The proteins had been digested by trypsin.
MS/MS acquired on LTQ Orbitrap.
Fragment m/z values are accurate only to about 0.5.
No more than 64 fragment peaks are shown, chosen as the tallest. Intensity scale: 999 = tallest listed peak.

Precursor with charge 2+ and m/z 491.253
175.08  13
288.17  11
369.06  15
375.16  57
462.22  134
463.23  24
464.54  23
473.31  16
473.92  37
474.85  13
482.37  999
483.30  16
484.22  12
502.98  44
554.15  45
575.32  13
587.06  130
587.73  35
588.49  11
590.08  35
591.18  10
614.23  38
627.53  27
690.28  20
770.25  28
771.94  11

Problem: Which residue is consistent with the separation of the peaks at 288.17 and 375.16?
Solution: For a gap of 86.99, the match is serine (S), with residue mass 87.03.

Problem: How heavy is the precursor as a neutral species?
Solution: It is 980.491 Da, since (m/z − 1.00728) × 2 gives that value.

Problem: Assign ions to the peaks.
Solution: 175.08 [y1 +R]; 288.17 [y2 +L]; 375.16 [y3 +S]; 462.22 [y4 +S]; 590.08 [b5-NH3]; 482.37 [prec-H2O++]; 463.23 [y4 isotope]; 591.18 [b5-NH3 isotope]

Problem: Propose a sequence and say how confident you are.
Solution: QYDLSSLR
ID confidence: high